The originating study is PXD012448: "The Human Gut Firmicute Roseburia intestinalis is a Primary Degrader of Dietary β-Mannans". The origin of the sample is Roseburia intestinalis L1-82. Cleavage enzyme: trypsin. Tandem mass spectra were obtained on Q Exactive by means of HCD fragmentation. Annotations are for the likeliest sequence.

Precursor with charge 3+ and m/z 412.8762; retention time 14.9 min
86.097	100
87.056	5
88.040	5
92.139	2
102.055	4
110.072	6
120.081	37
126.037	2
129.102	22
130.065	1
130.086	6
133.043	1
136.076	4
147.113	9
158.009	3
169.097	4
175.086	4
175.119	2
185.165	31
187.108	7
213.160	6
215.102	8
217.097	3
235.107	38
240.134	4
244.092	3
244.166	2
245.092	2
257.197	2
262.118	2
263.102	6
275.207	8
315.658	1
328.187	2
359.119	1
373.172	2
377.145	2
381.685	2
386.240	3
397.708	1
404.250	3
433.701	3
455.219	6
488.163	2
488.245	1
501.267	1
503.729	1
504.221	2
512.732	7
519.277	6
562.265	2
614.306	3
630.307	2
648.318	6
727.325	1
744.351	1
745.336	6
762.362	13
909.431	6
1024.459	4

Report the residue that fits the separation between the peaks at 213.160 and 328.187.
Gap 115.027: aspartate (D), residue mass 115.027.

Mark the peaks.
y1	147.113
y2	275.207
y3	404.250
y4	519.277
y5	648.318
y6	762.362
y6²⁺	381.685
y7	909.431
y7²⁺	455.219
y8	1024.459
y8²⁺	512.732
y9²⁺	562.265
b2	213.160
b3	328.187
y1-H2O	129.102
y1-NH3	130.086
y2-H2O	257.197
y3-H2O	386.240
y4-H2O	501.267
y5-H2O	630.307
y5-H2O²⁺	315.658
y6-H2O	744.351
y6-NH3	745.336
y6-NH3²⁺	373.172
y8-H2O²⁺	503.729
y8-NH3²⁺	504.221
a2	185.165
internal-VD-CO	187.108
internal-VD	215.102
internal-DF-CO	235.107
internal-NE	244.092
internal-FN	262.118
internal-DF	263.102
internal-NED	359.119
internal-DFN	377.145
internal-NEDE	488.163
imm L/I	86.097
imm N	87.056
imm D	88.040
imm E	102.055
imm F	120.081

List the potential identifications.
IVDFNEDEKK - 99%